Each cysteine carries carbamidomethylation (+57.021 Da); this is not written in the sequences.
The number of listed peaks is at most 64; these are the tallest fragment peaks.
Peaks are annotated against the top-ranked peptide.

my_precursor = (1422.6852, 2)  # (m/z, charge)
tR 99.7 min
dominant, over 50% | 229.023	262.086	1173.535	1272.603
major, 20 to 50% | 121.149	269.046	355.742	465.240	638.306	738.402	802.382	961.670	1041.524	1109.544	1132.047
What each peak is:
mz,ion
1173.535,y11
1272.603,y12
262.086,b2
802.382,b8
Sequence: NM[+15.9949]ITGTAPLDGCILVVAANDGPM[+15.9949]PQTR (0.60)
Neutral mass: 2843.356 Da

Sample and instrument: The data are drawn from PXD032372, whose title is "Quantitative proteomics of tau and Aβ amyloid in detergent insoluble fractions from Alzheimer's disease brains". The sample is from Homo sapiens. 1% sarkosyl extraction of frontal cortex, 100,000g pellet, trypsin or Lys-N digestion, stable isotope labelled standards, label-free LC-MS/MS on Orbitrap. Sample conditions: material: frontal cortex; clinical group: Alzheimer's disease. The proteins had been digested by trypsin. Instrument: Orbitrap Eclipse; fragmentation: HCD.